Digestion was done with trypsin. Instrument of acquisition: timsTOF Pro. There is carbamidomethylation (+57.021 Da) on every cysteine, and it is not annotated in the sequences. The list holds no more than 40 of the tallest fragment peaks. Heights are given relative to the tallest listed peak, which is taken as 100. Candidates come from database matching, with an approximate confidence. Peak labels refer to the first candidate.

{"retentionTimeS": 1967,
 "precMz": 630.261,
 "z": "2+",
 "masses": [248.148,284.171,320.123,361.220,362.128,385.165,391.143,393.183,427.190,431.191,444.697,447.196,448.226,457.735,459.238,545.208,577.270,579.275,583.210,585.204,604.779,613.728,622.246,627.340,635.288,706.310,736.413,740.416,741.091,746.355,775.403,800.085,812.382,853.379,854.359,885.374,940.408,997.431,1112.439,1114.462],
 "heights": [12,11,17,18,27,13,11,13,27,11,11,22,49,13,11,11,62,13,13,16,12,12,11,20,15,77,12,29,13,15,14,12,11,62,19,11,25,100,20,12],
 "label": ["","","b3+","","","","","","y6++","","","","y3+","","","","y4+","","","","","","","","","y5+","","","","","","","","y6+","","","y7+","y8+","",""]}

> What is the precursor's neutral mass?
First m/z − 1.00728, then × 2: 1258.507 Da.

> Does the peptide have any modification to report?
Nope.

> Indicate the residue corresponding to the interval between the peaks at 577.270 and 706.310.
The two peaks differ by 129.040; this matches glutamate (E), residue mass 129.043.

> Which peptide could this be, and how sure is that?
FDGSFEELCR
ID confidence: secure, 99%

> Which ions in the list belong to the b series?
b3.

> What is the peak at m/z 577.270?
You are looking at y4+ at m/z 577.270, which corresponds to the last 4 residues (ELCR), charge 1+.

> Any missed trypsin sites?
Count: 0.